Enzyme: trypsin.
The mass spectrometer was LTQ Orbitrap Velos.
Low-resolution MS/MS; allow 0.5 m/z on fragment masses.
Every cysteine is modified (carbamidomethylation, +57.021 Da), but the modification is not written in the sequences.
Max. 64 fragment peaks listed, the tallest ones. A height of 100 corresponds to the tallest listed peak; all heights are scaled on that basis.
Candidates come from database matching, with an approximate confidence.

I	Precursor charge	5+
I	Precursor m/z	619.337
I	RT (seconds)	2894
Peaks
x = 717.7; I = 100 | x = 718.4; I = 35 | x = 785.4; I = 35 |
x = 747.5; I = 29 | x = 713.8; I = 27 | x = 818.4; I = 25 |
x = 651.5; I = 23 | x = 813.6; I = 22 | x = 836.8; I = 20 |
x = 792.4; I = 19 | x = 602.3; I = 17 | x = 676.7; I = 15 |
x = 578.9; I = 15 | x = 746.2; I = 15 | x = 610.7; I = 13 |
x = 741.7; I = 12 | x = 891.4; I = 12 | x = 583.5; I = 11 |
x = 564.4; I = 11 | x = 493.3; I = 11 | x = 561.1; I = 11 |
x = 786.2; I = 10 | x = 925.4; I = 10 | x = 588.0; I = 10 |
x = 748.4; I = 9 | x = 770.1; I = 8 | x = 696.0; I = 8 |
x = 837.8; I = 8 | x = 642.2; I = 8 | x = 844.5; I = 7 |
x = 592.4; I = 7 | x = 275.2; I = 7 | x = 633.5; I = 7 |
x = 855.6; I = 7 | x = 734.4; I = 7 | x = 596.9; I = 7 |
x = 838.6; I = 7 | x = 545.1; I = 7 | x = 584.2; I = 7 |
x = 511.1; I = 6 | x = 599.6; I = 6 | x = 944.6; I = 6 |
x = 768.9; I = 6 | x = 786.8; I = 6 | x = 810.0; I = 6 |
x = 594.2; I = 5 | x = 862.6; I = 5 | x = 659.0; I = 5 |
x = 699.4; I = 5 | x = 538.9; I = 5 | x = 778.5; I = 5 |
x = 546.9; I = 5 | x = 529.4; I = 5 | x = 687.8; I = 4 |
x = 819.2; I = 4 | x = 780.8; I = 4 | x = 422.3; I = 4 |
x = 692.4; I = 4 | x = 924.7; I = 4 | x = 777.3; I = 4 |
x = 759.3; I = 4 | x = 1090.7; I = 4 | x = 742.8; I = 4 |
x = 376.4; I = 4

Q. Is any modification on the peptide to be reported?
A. Negative.

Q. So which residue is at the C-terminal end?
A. Lysine, symbol K.

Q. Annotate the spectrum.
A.
275.2,y2
422.3,y3
493.3,y4
529.4,b5
564.4,y5
676.7,y18³⁺
692.4,y6
891.4,b25³⁺

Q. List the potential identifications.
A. LLGNMIVIVLGHHLGKEFTPCAQAAFQK
Match probability: 99%